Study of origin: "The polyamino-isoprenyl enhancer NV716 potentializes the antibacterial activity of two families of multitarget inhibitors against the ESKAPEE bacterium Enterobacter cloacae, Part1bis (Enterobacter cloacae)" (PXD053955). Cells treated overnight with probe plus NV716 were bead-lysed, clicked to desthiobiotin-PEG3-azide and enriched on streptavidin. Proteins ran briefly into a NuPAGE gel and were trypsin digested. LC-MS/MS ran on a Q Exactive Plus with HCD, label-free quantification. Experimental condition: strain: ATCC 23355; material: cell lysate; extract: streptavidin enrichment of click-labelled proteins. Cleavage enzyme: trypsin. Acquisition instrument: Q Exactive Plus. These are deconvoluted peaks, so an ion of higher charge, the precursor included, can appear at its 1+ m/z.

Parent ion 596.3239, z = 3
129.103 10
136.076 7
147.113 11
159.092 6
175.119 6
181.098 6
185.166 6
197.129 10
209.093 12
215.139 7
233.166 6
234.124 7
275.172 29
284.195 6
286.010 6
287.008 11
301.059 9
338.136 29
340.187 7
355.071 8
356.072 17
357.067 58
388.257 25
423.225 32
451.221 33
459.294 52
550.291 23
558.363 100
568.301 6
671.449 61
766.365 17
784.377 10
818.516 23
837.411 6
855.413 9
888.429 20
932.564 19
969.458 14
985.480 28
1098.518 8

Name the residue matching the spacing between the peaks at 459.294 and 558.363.
It works out to 99.069, which fits valine (V) (residue mass 99.068).

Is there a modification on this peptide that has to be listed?
No modifications to list.

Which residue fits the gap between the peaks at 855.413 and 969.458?
The two peaks differ by 114.045; this matches asparagine (N), residue mass 114.043.

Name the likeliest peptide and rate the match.
EPEIVDTANFLVALGAK
Estimated confidence: firm, 99%
Next best: -

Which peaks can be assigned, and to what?
129.103 is y1-H2O; 147.113 is y1; 209.093 is b2-H2O; 275.172 is y3; 284.195 is int(LVA); 338.136 is b3-H2O; 340.187 is int(PEI); 388.257 is y4; 451.221 is b4-H2O; 459.294 is y5; 550.291 is b5-H2O; 558.363 is y6; 568.301 is b5; 671.449 is y7; 766.365 is b7-H2O; 784.377 is b7; 818.516 is y8; 855.413 is b8; 932.564 is y9; 969.458 is b9; 1098.518 is b10-H2O